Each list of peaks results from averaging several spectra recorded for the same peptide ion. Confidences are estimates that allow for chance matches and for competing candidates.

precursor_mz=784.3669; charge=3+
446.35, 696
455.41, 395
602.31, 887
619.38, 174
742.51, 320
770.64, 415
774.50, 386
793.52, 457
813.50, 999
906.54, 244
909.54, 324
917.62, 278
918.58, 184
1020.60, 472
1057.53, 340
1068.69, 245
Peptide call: YADHDPLPM[+15.9949]YLNLSSGDTPTK
Posterior probability: 0.60
Other candidates: something unlisted (0.40)
Fragment assignments: {"446.35": "y4", "455.41": "b8 2+", "602.31": "b5", "770.64": "y14 2+", "909.54": "b8"}

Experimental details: Sample origin: Zea mays. Fragmentation used: HCD. Expect fragment mass errors of up to 0.5 m/z.